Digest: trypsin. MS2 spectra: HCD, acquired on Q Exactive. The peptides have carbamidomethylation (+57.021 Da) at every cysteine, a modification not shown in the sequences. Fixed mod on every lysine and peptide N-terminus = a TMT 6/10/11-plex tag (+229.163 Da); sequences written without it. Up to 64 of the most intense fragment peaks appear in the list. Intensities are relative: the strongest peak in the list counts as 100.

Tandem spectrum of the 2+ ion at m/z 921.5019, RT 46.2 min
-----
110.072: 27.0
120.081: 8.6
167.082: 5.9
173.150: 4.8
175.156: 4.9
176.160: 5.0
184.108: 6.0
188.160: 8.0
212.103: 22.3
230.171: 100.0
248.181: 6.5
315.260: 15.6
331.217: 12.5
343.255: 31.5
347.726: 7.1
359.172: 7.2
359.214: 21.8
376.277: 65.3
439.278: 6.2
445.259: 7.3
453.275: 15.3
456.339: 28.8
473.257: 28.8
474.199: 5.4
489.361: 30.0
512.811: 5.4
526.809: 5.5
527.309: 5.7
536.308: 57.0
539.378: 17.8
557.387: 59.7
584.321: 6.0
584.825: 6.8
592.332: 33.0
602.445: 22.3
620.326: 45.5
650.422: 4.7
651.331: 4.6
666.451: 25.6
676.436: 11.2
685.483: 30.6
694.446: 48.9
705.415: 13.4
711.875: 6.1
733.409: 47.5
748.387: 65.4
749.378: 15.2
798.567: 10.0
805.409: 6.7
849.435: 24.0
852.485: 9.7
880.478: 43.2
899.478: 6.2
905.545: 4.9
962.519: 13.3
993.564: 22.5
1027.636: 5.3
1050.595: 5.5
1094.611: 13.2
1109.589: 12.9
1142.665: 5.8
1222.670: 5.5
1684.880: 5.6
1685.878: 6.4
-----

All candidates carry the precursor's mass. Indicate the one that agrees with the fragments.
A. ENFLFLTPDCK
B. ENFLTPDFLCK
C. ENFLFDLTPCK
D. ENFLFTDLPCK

Candidate A, ENFLFLTPDCK.

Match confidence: 99%
Fragment matches: [(120.08, "Imm-F"), (230.17, "intact tag"), (331.22, "a1"), (359.21, "b1"), (376.28, "y1"), (445.26, "a2"), (473.26, "b2"), (536.31, "y2"), (592.33, "a3"), (620.33, "b3"), (651.33, "y3"), (705.42, "a4"), (733.41, "b4"), (748.39, "y4"), (849.44, "y5"), (852.49, "a5"), (880.48, "b5"), (962.52, "y6"), (993.56, "b6"), (1094.61, "b7"), (1109.59, "y7"), (1222.67, "y8")]